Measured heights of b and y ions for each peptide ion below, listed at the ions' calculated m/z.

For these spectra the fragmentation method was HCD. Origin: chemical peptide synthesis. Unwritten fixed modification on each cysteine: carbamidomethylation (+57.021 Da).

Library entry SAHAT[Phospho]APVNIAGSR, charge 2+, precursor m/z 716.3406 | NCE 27
  (175.119) 7 "y1"
  (296.135) 53 "b3"
  (319.172) 9 "y3"
  (367.172) 27 "b4"
  (390.210) 10 "y4"
  (548.186) 15 "b5"
  (619.224) 20 "b6"
  (637.306) 73 "y12^2+"
  (813.458) 100 "y8"
  (884.495) 37 "y9"
  (1065.509) 14 "y10"
  (1136.546) 18 "y11"

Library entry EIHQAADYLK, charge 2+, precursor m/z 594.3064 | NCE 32
  (147.113) 41 "y1"
  (243.134) 2 "b2"
  (260.197) 16 "y2"
  (380.193) 29 "b3"
  (423.260) 23 "y3"
  (473.243) 100 "y8^2+"
  (508.251) 9 "b4"
  (521.254) 1 "b9^2+"
  (529.785) 8 "y9^2+"
  (538.287) 6 "y4"
  (579.289) 7 "b5"
  (609.324) 10 "y5"
  (650.326) 4 "b6"
  (680.361) 33 "y6"
  (765.353) 18 "b7"
  (808.420) 26 "y7"
  (928.416) 14 "b8"
  (945.479) 15 "y8"
  (1041.500) 4 "b9"

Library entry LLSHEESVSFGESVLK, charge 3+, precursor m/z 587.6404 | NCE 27
  (147.113) 7 "y1"
  (227.175) 6 "b2"
  (260.197) 8 "y2"
  (359.265) 3 "y3"
  (390.219) 19 "y7^2+"
  (398.695) 7 "b7^2+"
  (433.735) 9 "y8^2+"
  (446.297) 9 "y4"
  (448.230) 2 "b8^2+"
  (451.266) 2 "b4"
  (491.746) 9 "b9^2+"
  (565.280) 1 "b10^2+"
  (575.340) 10 "y5"
  (580.309) 4 "b5"
  (632.361) 100 "y6"
  (709.352) 8 "b6"
  (724.357) 1 "y13^2+"
  (751.362) 2 "b14^2+"
  (767.873) 10 "y14^2+"
  (779.430) 47 "y7"
  (796.384) 43 "b7"
  (824.415) 4 "y15^2+"
  (866.462) 68 "y8"
  (895.452) 17 "b8"
  (982.484) 14 "b9"

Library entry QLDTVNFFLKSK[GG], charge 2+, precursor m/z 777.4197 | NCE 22
  (242.150) 22 "b2"
  (261.156) 20 "y1"
  (348.188) 50 "y2"
  (357.177) 10 "b3"
  (458.225) 14 "b4"
  (476.283) 48 "y3"
  (557.293) 17 "b5"
  (589.367) 30 "y4"
  (599.335) 5 "y9^2+"
  (656.848) 9 "y10^2+"
  (671.336) 10 "b6"
  (713.390) 7 "y11^2+"
  (736.435) 55 "y5"
  (818.404) 10 "b7"
  (883.504) 41 "y6"
  (965.473) 7 "b8"
  (997.547) 100 "y7"
  (1078.557) 13 "b9"
  (1096.615) 29 "y8"
  (1197.663) 17 "y9"
  (1206.652) 13 "b10"
  (1293.684) 10 "b11"
  (1312.690) 36 "y10"

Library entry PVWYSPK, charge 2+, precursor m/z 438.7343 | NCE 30
  (147.113) 22 "y1"
  (197.128) 38 "b2"
  (244.166) 56 "y2"
  (331.198) 44 "y3"
  (383.208) 8 "b3"
  (494.261) 18 "y4"
  (546.271) 3 "b4"
  (680.340) 100 "y5"
  (779.409) 45 "y6"

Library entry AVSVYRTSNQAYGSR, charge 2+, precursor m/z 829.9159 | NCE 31
  (171.113) 71 "b2"
  (175.119) 93 "y1"
  (258.145) 67 "b3"
  (262.151) 7 "y2"
  (319.172) 44 "y3"
  (357.213) 18 "b4"
  (482.236) 24 "y4"
  (520.277) 11 "b5"
  (553.273) 33 "y5"
  (553.783) 7 "b10^2+"
  (570.281) 11 "y10^2+"
  (589.302) 11 "b11^2+"
  (651.813) 20 "y11^2+"
  (676.378) 40 "b6"
  (681.331) 24 "y6"
  (701.347) 18 "y12^2+"
  (744.863) 24 "y13^2+"
  (777.425) 13 "b7"
  (795.374) 36 "y7"
  (864.457) 13 "b8"
  (882.406) 64 "y8"
  (978.500) 29 "b9"
  (983.454) 100 "y9"
  (1106.559) 29 "b10"
  (1177.596) 69 "b11"
  (1340.659) 51 "b12"
  (1397.681) 13 "b13"
  (1484.713) 44 "b14"

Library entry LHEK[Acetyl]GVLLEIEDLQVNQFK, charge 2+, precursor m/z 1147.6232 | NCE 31
  (147.113) 9 "y1"
  (251.150) 100 "b2"
  (294.181) 13 "y2"
  (380.193) 73 "b3"
  (422.240) 8 "y3"
  (536.283) 53 "y4"
  (550.298) 36 "b4"
  (607.320) 27 "b5"
  (635.351) 24 "y5"
  (706.388) 82 "b6"
  (763.410) 11 "y6"
  (819.472) 59 "b7"
  (876.494) 26 "y7"
  (932.556) 24 "b8"
  (991.521) 10 "y8"
  (1061.599) 41 "b9"
  (1120.563) 30 "y9"
  (1174.683) 9 "b10"
  (1233.647) 22 "y10"
  (1362.690) 22 "y11"
  (1475.774) 21 "y12"
  (1588.858) 12 "y13"